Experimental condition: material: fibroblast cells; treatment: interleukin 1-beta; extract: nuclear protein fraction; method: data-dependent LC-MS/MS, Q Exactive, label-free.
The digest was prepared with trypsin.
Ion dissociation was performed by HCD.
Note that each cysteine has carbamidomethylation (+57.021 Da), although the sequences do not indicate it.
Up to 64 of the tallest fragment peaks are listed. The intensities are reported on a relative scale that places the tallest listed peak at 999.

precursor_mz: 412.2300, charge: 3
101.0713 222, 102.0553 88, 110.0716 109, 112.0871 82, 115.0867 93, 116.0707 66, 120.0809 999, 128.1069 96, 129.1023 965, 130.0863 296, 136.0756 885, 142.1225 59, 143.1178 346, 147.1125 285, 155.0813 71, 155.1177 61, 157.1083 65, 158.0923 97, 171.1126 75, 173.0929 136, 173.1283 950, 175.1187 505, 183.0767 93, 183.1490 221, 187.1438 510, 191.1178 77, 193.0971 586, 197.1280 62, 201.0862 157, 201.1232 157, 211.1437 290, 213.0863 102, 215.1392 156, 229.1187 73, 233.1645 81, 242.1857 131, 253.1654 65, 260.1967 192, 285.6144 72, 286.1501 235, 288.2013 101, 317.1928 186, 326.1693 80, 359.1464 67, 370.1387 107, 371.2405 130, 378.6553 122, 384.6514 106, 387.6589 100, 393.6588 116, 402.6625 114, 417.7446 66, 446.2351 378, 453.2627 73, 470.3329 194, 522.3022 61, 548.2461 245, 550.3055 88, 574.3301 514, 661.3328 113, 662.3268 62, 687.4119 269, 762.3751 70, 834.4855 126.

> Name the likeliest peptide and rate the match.
TVEAFLKEAAR
Probability correct: 99%

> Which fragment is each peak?
102.06 immonium E
112.09 immonium R-NH3
120.08 immonium F
157.11 y1-H2O
158.09 y1-NH3
173.13 a2
175.12 y1
201.12 b2
317.19 y3
417.74 y7²⁺
446.24 y4
453.26 y8²⁺
574.33 y5
687.41 y6
834.49 y7

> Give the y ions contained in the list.
y1, y3, y4, y5, y6, y7 and y8.

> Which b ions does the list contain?
b2.

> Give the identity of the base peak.
The peak at m/z 120.0809 comes from immonium F, that is, the immonium ion of phenylalanine.

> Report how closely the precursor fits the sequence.
Theory gives m/z 412.2312; the error is then -2.9 ppm.